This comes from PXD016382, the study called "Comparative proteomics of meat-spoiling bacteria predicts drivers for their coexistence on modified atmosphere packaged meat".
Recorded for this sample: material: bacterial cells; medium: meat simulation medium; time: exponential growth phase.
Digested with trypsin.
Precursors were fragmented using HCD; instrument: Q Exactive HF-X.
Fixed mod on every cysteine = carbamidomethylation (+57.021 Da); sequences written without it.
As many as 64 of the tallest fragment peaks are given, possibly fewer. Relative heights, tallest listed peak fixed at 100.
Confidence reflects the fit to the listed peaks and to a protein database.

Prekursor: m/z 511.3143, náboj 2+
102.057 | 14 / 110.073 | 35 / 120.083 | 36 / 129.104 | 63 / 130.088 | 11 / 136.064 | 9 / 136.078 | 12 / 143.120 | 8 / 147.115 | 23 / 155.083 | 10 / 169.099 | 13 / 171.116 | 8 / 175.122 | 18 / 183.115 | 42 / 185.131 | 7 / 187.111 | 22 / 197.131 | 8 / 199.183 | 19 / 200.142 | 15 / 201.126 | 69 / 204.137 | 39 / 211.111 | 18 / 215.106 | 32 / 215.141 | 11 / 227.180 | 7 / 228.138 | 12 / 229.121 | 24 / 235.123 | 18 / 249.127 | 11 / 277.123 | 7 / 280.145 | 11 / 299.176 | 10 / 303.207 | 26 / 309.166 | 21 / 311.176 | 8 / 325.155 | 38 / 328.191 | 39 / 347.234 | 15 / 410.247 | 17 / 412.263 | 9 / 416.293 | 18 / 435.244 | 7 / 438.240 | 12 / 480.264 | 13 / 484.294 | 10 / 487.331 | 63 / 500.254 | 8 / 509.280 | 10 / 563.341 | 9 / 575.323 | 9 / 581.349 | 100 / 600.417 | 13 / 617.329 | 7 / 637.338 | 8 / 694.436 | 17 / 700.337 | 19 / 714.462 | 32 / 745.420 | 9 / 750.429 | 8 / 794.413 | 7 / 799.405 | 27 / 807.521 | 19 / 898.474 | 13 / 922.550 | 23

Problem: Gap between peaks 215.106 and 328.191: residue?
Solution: The separation is 113.085, consistent with leucine or isoleucine (L/I) at residue mass 113.084.

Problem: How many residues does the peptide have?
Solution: The peptide is 9 residues long.

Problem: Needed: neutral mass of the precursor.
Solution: With 1.00728 as the proton mass, (m/z − 1.00728) × 2 = 1020.614 Da.

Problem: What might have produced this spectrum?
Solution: VDLLPHSLK
Est. probability: 99%

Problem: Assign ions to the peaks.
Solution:
581.349,y5
129.104,y1-H2O
328.191,b3
110.073,imm(H)
215.106,b2
147.115,y1
922.550,y8
187.111,a2
807.521,y7
694.436,y6
347.234,y3
130.088,y1-NH3
484.294,y4
563.341,y5-H2O
435.244,int. LPHS

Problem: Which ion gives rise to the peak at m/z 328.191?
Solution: m/z 328.191: b3, the first 3 residues (VDL), charge 1+.